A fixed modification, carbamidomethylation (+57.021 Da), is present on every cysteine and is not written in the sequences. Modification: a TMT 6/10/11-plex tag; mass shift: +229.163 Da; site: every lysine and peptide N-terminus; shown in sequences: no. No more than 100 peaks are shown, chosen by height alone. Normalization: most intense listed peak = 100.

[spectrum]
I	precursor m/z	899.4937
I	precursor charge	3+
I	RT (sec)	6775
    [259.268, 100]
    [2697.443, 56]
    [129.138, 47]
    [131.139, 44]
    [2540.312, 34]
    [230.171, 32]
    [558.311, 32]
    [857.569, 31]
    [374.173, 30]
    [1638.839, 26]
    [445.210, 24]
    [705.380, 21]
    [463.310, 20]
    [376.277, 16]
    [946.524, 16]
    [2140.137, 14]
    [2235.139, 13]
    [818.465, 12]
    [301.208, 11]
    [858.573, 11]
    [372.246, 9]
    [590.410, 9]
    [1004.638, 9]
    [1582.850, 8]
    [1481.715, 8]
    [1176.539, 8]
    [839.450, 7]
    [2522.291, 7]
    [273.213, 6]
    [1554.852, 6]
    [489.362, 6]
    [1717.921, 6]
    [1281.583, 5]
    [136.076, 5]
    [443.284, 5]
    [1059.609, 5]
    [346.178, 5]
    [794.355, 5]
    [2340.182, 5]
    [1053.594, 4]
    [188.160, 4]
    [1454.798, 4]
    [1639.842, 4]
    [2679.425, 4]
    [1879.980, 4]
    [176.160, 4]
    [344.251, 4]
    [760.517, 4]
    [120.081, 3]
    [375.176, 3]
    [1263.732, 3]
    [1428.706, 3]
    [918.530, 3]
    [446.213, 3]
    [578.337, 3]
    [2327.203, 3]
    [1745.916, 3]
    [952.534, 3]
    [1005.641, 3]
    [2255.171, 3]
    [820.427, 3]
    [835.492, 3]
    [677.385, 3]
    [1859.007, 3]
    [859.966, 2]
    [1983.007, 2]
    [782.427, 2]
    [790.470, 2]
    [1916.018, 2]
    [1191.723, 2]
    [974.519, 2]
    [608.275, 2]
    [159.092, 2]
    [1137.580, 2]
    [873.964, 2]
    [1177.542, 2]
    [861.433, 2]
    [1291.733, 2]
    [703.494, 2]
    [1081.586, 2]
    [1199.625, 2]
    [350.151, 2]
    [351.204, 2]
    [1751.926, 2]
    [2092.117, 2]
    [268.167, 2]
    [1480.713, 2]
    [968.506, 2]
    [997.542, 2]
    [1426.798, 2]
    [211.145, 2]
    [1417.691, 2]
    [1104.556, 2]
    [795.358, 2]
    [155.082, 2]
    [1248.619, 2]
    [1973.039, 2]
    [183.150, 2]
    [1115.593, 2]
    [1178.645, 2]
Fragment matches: nothing assigned
Possible peptides: not identified

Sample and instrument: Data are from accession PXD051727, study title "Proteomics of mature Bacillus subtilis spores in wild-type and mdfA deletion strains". The sample was sourced from Bacillus subtilis PY79. Sample details: strain: PY79; material: mature spores; extract: high pH reversed-phase peptide fraction; fraction: 7. The protease here was trypsin. Acquisition instrument: Orbitrap Fusion.